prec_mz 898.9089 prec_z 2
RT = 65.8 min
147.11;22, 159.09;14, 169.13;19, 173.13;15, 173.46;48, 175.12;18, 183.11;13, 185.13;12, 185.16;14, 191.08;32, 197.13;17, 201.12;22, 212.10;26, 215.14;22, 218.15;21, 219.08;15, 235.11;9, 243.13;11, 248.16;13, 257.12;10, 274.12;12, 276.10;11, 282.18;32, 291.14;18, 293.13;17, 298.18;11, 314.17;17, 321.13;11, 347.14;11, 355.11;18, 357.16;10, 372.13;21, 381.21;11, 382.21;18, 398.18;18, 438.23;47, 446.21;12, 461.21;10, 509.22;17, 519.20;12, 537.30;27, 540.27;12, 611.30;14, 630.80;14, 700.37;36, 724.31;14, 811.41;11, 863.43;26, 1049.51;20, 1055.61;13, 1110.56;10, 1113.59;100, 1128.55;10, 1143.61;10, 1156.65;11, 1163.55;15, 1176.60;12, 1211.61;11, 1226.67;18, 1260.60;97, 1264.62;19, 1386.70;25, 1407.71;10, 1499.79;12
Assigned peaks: y1+ +K (147.11), y2+ +A (218.15), y3+ +Y (381.21), y4+ +G (438.23), y5+ +V (537.30), y6+ +Y (700.37), y7+ +Y (863.43), y8+ +W (1049.51), y9+ +N (1163.55), y10+ +P (1260.60), y10++ (630.80), b2+ +SM (219.08), b3+ +G (276.10), y2-NH3+ (201.12), b5-H2O+ (372.13), b6-H2O+ (519.20), a2+ (191.08), internal PNW (398.18), internal PNWYY (724.31), immonium W (159.09)
Likeliest peptide: SMGGGFPNWYYVGYAK (near certain, 99%)
Cleavages seen: 12 of 15
Measured neutral mass: 1795.803 Da

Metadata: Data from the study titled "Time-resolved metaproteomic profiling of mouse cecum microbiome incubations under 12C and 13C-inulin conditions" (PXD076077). Proteins were subjected to digestion with trypsin. Acquisition details: instrument Orbitrap Fusion, fragmentation HCD.